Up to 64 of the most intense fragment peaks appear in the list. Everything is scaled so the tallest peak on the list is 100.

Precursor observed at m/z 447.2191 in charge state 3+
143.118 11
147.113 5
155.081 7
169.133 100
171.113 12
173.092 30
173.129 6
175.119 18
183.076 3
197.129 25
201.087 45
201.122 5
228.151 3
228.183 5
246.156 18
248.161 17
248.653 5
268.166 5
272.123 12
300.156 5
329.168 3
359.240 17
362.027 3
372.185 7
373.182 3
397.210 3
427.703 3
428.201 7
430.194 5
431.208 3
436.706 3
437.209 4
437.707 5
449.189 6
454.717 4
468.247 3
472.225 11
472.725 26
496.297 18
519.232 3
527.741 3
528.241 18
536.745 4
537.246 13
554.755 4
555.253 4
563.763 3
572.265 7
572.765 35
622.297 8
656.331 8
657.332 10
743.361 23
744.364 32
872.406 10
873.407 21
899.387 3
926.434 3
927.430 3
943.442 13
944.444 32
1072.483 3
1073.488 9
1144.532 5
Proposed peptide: PVAEAESC(cam)HLAR (prob. 99%)
PTMs: carbamidomethylation on C8; Molecular formula: C55H90N18O19S; Theoretical neutral mass: 1338.6350 Da; Backbone bonds with an ion: 10 of 11; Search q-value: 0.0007; From protein: Lactotransferrin (LTF, O77811); Species: Equus caballus; Residues whose order the peaks leave open: P1-V2
Peak annotations:
143.118 11 internal VA-CO
147.113 5 n/a
155.081 7 n/a
169.133 100 a2
171.113 12 internal VA
173.092 30 internal AE-CO
173.129 6 n/a
175.119 18 y1
183.076 3 internal AE-H2O
197.129 25 b2
201.087 45 internal AE
201.122 5 n/a
228.151 3 n/a
228.183 5 n/a
246.156 18 y2
248.161 17 n/a
248.653 5 y4 2+
268.166 5 b3
272.123 12 internal AEA
300.156 5 internal VAE
329.168 3 n/a
359.240 17 y3
362.027 3 n/a
372.185 7 y6 2+
373.182 3 n/a
397.210 3 b4
427.703 3 y7-H2O 2+
428.201 7 n/a
430.194 5 n/a
431.208 3 n/a
436.706 3 y7 2+
437.209 4 n/a
437.707 5 n/a
449.189 6 n/a
454.717 4 n/a
468.247 3 b5
472.225 11 y8 2+
472.725 26 n/a
496.297 18 y4
519.232 3 n/a
527.741 3 y9-H2O 2+
528.241 18 n/a
536.745 4 y9 2+
537.246 13 n/a
554.755 4 n/a
555.253 4 n/a
563.763 3 n/a
572.265 7 y10 2+
572.765 35 n/a
622.297 8 n/a
656.331 8 y5
657.332 10 n/a
743.361 23 y6
744.364 32 n/a
872.406 10 y7
873.407 21 n/a
899.387 3 n/a
926.434 3 n/a
927.430 3 n/a
943.442 13 y8
944.444 32 n/a
1072.483 3 y9
1073.488 9 n/a
1144.532 5 n/a

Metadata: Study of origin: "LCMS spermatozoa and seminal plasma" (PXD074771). Sample organism: Equus caballus. The protease here was trypsin. Data were collected with HCD fragmentation on Q Exactive HF.